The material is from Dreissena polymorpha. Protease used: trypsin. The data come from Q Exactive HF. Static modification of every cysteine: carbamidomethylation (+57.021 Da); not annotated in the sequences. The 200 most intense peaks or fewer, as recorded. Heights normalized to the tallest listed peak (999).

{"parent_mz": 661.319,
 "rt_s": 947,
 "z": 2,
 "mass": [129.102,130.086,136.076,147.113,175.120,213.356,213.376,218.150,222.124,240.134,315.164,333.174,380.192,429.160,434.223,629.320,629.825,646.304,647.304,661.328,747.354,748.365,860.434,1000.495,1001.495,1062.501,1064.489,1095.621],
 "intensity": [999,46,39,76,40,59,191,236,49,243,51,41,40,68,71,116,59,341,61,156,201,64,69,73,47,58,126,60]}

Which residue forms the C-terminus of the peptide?
K, that is, lysine.

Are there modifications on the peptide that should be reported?
Yes, this peptide carries oxidation on M4.

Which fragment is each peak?
y1 +K 147.113
y2 +A 218.150
y3 +D 333.174
y4 +T 434.223
y6 +PD 646.304
y7 +T 747.354
y8 +I 860.434
y10 +GM[+15.9949] 1064.489
b3 +EKG 315.164
y1-H2O 129.102
y1-NH3 130.086
y10-CH4SO 1000.495
b2-H2O 240.134
parent-CH4SO 2+ 629.320
internal PDTD 429.160
parent-CH4SO 2+ M+1 629.825
y6 M+1 647.304
y10-CH4SO M+1 1001.495

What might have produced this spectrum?
EKGM[+15.9949]ITPDTDAK
Chance of being right: 99%

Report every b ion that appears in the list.
b3.

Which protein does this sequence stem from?
ATP synthase alpha subunit C-terminal domain-containing protein (DPMN_112918, A0A9D4KHR7), residues 50 to 61.

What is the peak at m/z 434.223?
m/z 434.223: y4, the last 4 residues (TDAK), charge 1+.